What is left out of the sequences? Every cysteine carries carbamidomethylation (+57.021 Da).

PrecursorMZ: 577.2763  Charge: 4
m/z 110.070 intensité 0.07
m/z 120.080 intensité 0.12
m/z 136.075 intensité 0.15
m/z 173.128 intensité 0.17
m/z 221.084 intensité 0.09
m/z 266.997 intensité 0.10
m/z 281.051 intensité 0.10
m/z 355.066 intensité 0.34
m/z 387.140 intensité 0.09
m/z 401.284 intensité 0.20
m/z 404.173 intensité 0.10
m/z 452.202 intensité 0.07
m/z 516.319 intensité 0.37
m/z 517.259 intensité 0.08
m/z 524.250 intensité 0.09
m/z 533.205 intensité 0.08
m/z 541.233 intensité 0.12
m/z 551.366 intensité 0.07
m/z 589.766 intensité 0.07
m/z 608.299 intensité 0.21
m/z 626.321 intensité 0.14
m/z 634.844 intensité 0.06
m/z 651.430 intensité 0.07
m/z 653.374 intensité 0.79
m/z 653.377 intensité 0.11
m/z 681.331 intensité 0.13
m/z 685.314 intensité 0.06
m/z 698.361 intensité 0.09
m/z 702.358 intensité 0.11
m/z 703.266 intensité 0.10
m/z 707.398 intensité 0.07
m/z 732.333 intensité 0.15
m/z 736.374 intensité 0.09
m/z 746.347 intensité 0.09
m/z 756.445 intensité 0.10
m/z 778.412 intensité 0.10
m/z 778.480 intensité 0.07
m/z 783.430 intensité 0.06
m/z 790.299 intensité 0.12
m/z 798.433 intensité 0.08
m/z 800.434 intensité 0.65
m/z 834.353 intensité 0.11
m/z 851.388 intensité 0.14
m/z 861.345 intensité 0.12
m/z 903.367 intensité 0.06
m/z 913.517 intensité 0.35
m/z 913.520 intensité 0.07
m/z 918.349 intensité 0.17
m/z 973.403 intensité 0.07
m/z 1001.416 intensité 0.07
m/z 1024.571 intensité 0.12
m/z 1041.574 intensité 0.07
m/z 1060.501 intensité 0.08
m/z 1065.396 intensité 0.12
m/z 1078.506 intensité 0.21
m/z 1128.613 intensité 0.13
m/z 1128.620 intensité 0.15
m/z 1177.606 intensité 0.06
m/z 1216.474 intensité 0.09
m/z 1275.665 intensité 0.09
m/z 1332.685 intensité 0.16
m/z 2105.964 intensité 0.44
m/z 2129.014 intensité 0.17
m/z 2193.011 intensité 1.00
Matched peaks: 401.28 y3 +LLR, 516.32 y4 +D, 653.37 y5 +H, 800.43 y6 +F, 913.52 y7 +L, 1041.57 y8 +Q, 1128.61 y9 +S, 1275.67 y10 +M(ox), 1332.69 y11 +G, 702.36 y12++ +A, 2105.96 y17, 2193.01 y18 +S, 517.26 b4, 903.37 b7 +PCE, 452.20 b7++, 783.43 y6-NH3, 1024.57 y8-NH3, 1001.42 b17-NH3++, 173.13 a2, 404.17 internal SCR, 110.07 immonium H, 120.08 immonium F
Peptide candidates:
#1 LSCRPCEAGM(ox)SQLFHDLLR	0.99
Elemental formula: C96H156N30O30S3
Intensity explained: 50%
Precursor neutral mass: 2305.076 Da
Order not fixed by the main ion series: C3-R4, P5-E7, L17-R19

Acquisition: Material from Sus scrofa domesticus was analysed. For digestion, trypsin was used. The mass spectrometer was TripleTOF 5600.